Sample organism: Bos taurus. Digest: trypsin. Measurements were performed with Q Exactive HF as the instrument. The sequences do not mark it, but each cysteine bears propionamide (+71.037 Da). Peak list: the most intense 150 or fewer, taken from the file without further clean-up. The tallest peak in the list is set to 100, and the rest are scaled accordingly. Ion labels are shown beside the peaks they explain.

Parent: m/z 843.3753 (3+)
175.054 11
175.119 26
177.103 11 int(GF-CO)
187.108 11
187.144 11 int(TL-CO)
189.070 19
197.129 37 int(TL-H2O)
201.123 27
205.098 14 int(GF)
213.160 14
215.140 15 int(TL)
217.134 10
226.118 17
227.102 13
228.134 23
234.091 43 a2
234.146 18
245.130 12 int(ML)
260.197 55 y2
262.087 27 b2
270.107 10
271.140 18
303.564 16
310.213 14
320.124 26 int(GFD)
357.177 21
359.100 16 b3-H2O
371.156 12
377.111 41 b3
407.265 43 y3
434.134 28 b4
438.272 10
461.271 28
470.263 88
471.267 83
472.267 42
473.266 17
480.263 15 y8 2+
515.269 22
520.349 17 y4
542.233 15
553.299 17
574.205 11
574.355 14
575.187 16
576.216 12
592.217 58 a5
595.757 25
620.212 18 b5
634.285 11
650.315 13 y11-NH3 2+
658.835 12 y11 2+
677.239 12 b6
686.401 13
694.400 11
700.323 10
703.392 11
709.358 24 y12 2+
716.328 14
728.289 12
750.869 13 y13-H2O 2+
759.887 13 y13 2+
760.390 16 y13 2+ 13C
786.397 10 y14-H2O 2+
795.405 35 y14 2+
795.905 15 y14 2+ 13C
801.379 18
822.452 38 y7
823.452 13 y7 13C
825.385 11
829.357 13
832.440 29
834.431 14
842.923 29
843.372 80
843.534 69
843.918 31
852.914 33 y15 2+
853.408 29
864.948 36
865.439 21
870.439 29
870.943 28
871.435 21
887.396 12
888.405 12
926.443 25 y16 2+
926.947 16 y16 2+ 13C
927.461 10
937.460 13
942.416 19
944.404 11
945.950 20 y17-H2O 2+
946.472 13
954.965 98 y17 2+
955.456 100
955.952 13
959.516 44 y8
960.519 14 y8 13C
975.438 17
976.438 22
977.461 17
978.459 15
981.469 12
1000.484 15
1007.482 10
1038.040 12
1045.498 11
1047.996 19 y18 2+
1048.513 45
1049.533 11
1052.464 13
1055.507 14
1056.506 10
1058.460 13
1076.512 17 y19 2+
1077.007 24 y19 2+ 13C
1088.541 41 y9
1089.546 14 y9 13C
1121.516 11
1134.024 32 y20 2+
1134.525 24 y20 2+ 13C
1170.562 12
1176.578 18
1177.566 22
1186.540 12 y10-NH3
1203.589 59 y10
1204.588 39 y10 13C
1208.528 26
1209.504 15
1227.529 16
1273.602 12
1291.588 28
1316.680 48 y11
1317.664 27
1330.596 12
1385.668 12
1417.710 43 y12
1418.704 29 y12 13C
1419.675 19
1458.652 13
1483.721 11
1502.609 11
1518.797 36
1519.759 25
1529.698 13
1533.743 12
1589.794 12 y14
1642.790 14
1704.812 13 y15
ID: CSDGWGFDATTLDEHGNMLFLK
Reliability: very strong
Also possible: none
PTMs: only the fixed ones; Elemental formula: C111H162N28O36S2; Theoretical neutral mass: 2527.1148 Da; Error: -4.2 ppm; Bonds covered: 17 of 21; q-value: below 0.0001; From protein: Hemopexin (HPX, Q3SZV7); Position in protein: 52-73; Protein's organism: Bos taurus; Precursor neutral mass: 2527.104 Da